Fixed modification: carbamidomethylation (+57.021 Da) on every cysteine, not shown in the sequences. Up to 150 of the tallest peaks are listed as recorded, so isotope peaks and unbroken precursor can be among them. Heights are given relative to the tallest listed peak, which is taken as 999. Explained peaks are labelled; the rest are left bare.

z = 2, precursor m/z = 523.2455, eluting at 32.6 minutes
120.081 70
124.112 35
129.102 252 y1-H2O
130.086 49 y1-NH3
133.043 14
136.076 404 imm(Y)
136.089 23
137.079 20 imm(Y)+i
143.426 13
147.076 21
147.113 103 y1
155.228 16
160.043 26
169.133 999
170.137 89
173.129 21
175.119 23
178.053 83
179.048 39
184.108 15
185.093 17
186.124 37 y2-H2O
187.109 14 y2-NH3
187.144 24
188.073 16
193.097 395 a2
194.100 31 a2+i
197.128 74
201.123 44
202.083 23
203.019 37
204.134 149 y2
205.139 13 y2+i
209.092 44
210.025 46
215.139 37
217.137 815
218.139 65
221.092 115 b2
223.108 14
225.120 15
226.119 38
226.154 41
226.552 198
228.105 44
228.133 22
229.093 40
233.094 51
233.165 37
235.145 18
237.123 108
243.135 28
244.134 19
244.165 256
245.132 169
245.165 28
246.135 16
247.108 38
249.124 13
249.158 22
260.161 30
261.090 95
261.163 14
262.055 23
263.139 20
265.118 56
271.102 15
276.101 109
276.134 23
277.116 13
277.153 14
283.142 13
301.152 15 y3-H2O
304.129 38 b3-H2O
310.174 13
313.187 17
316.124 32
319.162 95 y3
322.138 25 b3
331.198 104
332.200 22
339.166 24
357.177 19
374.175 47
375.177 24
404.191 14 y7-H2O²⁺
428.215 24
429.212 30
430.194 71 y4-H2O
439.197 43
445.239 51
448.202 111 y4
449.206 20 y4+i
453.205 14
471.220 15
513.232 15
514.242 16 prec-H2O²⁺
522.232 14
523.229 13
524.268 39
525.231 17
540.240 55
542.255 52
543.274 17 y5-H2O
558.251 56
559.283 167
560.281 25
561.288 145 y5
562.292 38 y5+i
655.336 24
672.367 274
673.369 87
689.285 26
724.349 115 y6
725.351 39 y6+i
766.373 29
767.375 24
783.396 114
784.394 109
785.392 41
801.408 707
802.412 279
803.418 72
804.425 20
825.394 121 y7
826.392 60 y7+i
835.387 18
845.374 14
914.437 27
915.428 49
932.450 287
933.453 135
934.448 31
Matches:
  GYTYIEDGK (prob. 99%)
PTMs: none | Error: +0.1 ppm | Intensity explained: 25% | Bond coverage: 7 of 8 | From protein: Small ribosomal subunit protein uS8 (rpsH, H9UD83) | Neutral mass: 1044.476 Da | Residues the ladder does not order: G1-Y2
Probably co-isolated: LMELNNSPK (2+), giving y2 (244.165), b2 (245.132), y3 (331.198), b3 (374.175), y4 (445.239), y5 (559.283), y6 (672.367), y7 (801.408), y8 (932.450)

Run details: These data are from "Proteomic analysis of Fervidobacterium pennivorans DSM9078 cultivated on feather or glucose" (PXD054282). The sample material stems from Fervidobacterium pennivorans DSM 9078. Experimental condition: strain: DSM 9078; genome: CP003260. The proteins had been digested by trypsin. Data were collected on Orbitrap Exploris 480.